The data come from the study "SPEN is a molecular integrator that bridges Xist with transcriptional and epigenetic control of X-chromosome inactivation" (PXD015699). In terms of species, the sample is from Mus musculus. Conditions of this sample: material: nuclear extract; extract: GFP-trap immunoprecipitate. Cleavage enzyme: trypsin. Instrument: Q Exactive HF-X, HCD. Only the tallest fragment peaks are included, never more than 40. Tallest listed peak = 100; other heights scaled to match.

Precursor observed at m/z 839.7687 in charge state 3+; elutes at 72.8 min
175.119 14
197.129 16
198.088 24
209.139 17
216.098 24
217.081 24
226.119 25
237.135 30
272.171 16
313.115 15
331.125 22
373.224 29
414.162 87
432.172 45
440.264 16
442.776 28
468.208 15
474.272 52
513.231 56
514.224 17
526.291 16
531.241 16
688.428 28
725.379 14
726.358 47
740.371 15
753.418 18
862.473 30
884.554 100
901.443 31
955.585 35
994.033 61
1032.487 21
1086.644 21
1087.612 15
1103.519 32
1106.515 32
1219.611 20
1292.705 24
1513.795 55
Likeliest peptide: TDNTVPFKTPSNEMAPVTIDLVK 90%
Modifications: none | Molecular formula: C111H181N27O37S | Mass error: +0.4 ppm | Share of listed intensity explained: 61% | Bonds covered: 8 of 22 | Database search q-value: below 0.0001 | From protein: PAX3- and PAX7-binding protein 1 (Paxbp1, P58501) | Taxon: Mus musculus
Ions assigned:
- 197.129: internal VP
- 198.088: internal NT-18
- 216.098: internal NT
- 217.081: b2
- 313.115: b3-18
- 331.125: b3
- 373.224: internal PFK
- 414.162: b4-18
- 432.172: b4
- 442.776: y8(2+)
- 474.272: internal PFKT
- 513.231: b5-18
- 526.291: internal PVTID
- 531.241: b5
- 688.428: y6
- 884.554: y8
- 955.585: y9
- 994.033: y18(2+)
- 1513.795: y14